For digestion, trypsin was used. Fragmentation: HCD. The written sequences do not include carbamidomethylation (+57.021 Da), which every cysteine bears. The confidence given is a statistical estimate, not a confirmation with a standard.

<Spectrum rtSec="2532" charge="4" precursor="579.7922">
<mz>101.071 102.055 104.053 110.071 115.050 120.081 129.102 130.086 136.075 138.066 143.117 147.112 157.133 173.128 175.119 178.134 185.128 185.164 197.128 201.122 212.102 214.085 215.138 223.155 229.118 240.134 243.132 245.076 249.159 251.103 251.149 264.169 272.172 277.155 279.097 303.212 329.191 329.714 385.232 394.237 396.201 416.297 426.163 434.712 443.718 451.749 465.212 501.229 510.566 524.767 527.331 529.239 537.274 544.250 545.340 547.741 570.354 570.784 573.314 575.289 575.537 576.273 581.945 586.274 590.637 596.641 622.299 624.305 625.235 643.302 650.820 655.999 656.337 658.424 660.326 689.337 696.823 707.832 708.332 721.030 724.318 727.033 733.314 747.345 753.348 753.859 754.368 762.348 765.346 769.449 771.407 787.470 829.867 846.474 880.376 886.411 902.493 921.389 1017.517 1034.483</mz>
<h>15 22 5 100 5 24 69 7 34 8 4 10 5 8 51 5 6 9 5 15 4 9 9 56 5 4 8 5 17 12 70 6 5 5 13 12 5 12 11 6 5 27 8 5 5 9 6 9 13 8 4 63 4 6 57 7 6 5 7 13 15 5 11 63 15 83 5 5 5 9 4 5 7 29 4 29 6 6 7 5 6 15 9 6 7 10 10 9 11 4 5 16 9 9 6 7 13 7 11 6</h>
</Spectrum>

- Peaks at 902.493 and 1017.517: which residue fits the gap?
  With a residue mass of 115.027, aspartate (D) matches the gap of 115.024.

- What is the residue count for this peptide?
  Length: 18 residues.

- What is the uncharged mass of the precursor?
  Mass (neutral) 2315.140 Da, computed as (m/z − 1.00728) × 4.

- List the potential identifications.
  HLYDERDLEKDDELELKR (0.99)

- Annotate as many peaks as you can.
  y1 +R at 175.119; y2 +K at 303.212; y3 +L at 416.297; y4 +E at 545.340; y5 +L at 658.424; y5++ at 329.714; y6 +E at 787.470; y6++ at 394.237; y7 +D at 902.493; y7++ at 451.749; y8 +D at 1017.517; y9++ +K at 573.314; y14+++ at 596.641; y16+++ +YD at 689.337; y17+++ +L at 727.033; b2 +HL at 251.149; b4 +YD at 529.239; b7++ +ERD at 465.212; b9++ +LE at 586.274; b11++ +KD at 707.832; b12++ +D at 765.346; b12+++ at 510.566; b13++ +E at 829.867; b14++ +L at 886.411; y4-H2O at 527.331; y4-H2O++ at 264.169; y6-H2O at 769.449; y6-H2O++ at 385.232; b3-H2O at 396.201; a2 at 223.155; parent-H2O++++ at 575.289; parent-NH3++++ at 575.537; int DL-CO at 201.122; int LE-CO at 215.138; int DL at 229.118; int LE at 243.132; int DE at 245.076; int LY-CO at 249.159; int YD-CO at 251.103; int LY at 277.155; int YD at 279.097; E immonium at 102.055; H immonium at 110.071; Y immonium at 136.075; b11++ M+1 at 708.332